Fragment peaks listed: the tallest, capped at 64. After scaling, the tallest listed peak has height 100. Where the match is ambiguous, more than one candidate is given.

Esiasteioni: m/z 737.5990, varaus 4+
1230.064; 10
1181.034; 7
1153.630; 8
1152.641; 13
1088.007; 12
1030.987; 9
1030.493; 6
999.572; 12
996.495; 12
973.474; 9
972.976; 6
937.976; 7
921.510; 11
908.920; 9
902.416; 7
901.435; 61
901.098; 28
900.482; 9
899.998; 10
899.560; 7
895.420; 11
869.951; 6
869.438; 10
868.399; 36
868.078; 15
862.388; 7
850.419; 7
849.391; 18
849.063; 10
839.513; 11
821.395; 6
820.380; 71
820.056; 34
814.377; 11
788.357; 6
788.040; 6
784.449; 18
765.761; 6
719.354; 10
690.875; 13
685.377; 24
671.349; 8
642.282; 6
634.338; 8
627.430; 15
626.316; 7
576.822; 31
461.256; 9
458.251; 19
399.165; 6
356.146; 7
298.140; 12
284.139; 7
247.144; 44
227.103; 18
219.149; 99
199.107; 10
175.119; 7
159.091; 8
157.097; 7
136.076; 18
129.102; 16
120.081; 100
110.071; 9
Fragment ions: 110.071 = imm H, 120.081 = imm F, 129.102 = int VG-CO, 136.076 = imm Y, 157.097 = int VG, 159.091 = imm W, 175.119 = y1, 219.149 = a2, 247.144 = b2, 284.139 = int PW, 399.165 = int PWD, 458.251 = y3, 461.256 = y7(2+), 626.316 = y10(2+), 685.377 = y5, 719.354 = y11(2+), 784.449 = y6, 820.056 = y19(3+), 849.063 = y20(3+), 849.391 = y20(3+) isotope, 868.078 = y21(3+), 901.098 = y22(3+), 901.435 = y22(3+) isotope, 908.920 = y14(2+), 921.510 = y7, 972.976 = y15(2+), 973.474 = y15(2+) isotope, 1030.493 = y16(2+), 1030.987 = y16(2+) isotope, 1088.007 = y17(2+), 1181.034 = y18(2+)
Candidate peptides: {"FVVGSPWDDKSYEWSNEHVNLPWR": "high, 99%"}
Mods: none | Chemical formula: C137H187N35O39 | Precursor error: -1.9 ppm | Matched intensity: 61% | Backbone bonds with an ion: 16 of 23 | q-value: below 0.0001 | Protein: Tetratricopeptide TPR_2 repeat protein (Amuc_0025, B2UL83) | Protein positions: 252-275 | Stretches of unproven order: F1-V2, S11-E13, S15-E17, N20-L21, P22-W23
Further peaks fit a co-eluting peptide: LGMHLAGTSQPEESISYFDEILDPSEPDPVRKK (5+, m/z 737.97): 627.430 = y5, 839.513 = y7, 996.495 = b10, 1152.641 = y10

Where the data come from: Sampled organism(s): Akkermansia muciniphila ATCC BAA-835. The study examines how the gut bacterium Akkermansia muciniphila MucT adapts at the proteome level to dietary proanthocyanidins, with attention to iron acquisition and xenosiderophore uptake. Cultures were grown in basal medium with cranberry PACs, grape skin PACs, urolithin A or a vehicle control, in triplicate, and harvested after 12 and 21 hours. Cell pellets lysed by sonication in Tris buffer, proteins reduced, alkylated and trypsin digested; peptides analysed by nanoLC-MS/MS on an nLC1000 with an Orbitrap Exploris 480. Conditions of this sample: strain: MucT (ATCC BAA-835); material: cells; medium: basal medium; treatment: vehicle control; time: 12 h. Proteolytic enzyme: trypsin. Fragmentation by HCD; spectra measured on Orbitrap Exploris 480.